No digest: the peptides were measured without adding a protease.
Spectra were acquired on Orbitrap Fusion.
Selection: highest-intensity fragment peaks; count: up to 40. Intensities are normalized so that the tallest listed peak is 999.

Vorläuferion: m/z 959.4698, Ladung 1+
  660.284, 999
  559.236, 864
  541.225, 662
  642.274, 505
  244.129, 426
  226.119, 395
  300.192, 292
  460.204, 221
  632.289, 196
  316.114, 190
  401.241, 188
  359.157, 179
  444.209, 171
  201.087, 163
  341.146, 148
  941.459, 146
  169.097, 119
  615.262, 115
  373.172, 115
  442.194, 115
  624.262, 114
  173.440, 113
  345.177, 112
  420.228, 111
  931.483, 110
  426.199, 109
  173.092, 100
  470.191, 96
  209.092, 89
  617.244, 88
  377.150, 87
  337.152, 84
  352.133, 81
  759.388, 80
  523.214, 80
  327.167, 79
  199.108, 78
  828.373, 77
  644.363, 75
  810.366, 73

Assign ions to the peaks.
int PA = 169.097, a2+ = 173.092, int TP = 199.108, b2+ = 201.087, int DK = 244.129, y3+ = 300.192, b3+ = 316.114, int KDT-H2O = 327.167, int KDT = 345.177, int DKD = 359.157, int EDK = 373.172, y4+ = 401.241, b4-H2O+ = 426.199, b4+ = 444.209, int DKDT = 460.204, b5-H2O+ = 541.225, b5+ = 559.236, a6+ = 632.289, b6-H2O+ = 642.274, y6+ = 644.363, b6+ = 660.284, y7+ = 759.388, b8-H2O+ = 810.366, b8+ = 828.373, prec-H2O+ = 941.459

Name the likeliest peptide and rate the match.
  AEDKDTPAL, confident, 99%